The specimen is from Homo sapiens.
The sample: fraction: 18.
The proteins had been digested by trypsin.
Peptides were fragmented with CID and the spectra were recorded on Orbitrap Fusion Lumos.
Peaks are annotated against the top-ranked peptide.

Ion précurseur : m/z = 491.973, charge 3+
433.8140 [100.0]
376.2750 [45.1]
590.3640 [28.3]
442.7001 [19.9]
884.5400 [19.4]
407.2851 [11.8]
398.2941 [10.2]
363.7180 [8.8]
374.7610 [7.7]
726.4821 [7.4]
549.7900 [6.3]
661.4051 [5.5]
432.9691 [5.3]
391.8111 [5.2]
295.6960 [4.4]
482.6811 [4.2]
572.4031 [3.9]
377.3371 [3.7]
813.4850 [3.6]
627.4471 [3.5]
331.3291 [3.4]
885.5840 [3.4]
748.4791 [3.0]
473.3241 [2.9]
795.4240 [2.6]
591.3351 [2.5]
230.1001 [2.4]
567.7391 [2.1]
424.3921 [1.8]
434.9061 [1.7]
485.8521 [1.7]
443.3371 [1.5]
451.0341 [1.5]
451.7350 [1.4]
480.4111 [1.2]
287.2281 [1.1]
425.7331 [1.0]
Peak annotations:
- y3++, 295.6960
- y1, 376.2750
- y3, 590.3640
- y4, 661.4051
- b5, 726.4821
- b6, 813.4850
- b7, 884.5400
Assignment: [TMT6plex]-GILNVSAVDK[TMT6plex], 60%